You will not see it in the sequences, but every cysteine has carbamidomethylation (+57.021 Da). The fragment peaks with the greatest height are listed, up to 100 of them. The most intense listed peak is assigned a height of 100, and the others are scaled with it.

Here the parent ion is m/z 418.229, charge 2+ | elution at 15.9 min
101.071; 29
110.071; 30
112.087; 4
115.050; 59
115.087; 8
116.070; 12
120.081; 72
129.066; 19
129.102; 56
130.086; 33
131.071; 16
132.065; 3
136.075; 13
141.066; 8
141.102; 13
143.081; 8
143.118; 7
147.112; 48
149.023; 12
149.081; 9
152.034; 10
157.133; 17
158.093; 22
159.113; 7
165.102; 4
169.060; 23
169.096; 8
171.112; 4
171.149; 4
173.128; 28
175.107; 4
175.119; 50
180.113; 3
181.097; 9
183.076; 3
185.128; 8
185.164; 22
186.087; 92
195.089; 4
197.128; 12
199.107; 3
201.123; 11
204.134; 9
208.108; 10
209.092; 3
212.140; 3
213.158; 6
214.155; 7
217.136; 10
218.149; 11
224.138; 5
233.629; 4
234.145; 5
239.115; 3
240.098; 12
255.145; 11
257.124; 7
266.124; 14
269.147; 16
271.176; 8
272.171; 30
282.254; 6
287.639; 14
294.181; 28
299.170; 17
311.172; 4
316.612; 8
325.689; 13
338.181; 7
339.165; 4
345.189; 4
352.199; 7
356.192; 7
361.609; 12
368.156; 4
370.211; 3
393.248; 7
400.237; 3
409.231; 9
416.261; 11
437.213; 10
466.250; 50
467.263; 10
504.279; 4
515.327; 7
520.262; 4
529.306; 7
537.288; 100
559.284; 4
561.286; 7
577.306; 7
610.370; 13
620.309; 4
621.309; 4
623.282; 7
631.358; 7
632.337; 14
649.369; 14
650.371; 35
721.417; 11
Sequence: (carb)-AALAGHPR
Conf.: 0.99
PTMs: carbamylation on the N-terminus | Bonds covered: 7 of 7 | Precursor neutral mass: 834.443 Da
Assigned peaks:
110.071,imm. H
112.087,imm. R-NH3
115.050,b1
158.093,a2
175.119,y1
186.087,b2
233.629,y4 2+
255.145,y2-NH3
266.124,int. AGH
269.147,y5 2+
271.176,a3
272.171,y2
299.170,b3
325.689,y6 2+
352.199,b4-H2O
370.211,b4
409.231,y3
466.250,y4
520.262,y5-NH3
537.288,y5
650.371,y6
721.417,y7

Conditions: This sample is of Homo sapiens origin. Sample details: run type: fraction series; strain: MHCC97H; material: cells; health: hepatocellular carcinoma; method: Q Exactive, data-dependent LC-MS/MS. Dissociation method: HCD.